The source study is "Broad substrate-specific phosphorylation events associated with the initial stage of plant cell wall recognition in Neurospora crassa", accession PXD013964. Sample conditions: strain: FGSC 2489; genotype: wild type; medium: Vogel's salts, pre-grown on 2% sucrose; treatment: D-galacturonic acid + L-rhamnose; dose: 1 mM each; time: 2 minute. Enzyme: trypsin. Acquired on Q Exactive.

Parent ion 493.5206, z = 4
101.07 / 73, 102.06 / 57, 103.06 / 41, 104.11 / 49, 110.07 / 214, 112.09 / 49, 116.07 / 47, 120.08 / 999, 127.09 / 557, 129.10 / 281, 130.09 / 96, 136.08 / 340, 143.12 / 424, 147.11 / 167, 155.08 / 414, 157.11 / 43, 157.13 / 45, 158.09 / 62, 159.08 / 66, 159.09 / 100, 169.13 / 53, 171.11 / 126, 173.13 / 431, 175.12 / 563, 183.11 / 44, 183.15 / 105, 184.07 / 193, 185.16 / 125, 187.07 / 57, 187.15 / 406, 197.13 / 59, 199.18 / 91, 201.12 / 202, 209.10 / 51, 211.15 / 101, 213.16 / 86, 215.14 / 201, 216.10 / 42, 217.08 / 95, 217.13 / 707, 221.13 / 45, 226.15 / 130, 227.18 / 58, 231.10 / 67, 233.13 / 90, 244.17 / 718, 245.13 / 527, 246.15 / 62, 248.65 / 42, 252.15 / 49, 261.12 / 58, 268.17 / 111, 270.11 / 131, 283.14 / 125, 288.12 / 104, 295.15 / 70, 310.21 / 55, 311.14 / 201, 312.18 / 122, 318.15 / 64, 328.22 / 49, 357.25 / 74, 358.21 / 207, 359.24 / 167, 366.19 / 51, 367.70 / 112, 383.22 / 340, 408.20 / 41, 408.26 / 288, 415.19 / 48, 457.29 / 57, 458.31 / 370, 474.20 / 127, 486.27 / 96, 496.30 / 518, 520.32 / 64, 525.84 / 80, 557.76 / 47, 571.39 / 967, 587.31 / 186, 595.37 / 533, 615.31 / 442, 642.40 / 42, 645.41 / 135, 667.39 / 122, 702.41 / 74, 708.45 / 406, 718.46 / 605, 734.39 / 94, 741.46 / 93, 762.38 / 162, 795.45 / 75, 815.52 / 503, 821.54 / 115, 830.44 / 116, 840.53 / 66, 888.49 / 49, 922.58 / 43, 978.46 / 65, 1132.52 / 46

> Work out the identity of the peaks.
175.12: y1 +R
312.18: y2 +H
383.22: y3 +A
496.30: y4 +I
248.65: y4(2+)
595.37: y5 +V
708.45: y6 +L
821.54: y7 +L
922.58: y8 +T
201.12: b2 +SI
486.27: b4 +RE
615.31: b5 +E
762.38: b6 +F
978.46: b8 +TD
830.44: b15(2+)
157.11: y1-H2O
158.09: y1-NH3
295.15: y2-NH3
366.19: y3-NH3
183.11: b2-H2O
173.13: a2
587.31: a5
734.39: a6
270.11: int. TDA-H2O
288.12: int. TDA
310.21: int. TLL-H2O
328.22: int. TLL
415.19: int. REE
102.06: imm(E)
110.07: imm(H)
112.09: imm(R-NH3)
120.08: imm(F)

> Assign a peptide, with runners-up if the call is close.
  SIREEFTDATLLVIAHR	99%

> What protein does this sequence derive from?
Uncharacterized protein (NCU08358, Q7SGQ7), residues 1505 to 1521.